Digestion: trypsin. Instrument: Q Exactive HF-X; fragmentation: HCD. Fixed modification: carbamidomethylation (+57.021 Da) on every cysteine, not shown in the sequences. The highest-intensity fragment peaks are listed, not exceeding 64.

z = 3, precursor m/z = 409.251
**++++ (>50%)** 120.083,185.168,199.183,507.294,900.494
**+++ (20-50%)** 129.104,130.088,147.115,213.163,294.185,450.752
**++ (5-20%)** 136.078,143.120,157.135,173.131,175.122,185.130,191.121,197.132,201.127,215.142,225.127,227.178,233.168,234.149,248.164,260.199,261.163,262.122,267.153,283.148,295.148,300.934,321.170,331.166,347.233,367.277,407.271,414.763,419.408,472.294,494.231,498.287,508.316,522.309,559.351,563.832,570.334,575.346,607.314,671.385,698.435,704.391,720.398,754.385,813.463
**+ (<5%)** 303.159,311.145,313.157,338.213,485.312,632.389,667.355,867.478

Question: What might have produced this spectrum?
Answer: VLISDKYLFK
Probability correct: 99%

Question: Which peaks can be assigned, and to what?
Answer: {"y1": 147.115, "y2": 294.185, "y3": 407.271, "y4": 570.334, "y5": 698.435, "y6": 813.463, "y7": 900.494, "y7^2": 450.752, "y8^2": 507.294, "y9^2": 563.832, "b2": 213.163, "y1-H2O": 129.104, "y1-NH3": 130.088, "y8-H2O^2": 498.287, "a2": 185.168, "internal IS-CO": 173.131, "internal LI-CO": 199.183, "internal IS": 201.127, "internal LI": 227.178, "internal LF-CO": 233.168, "internal LF": 261.163, "internal SDK-H2O": 313.157, "internal SDK": 331.166, "internal SDKY": 494.231, "immonium F": 120.083, "immonium Y": 136.078}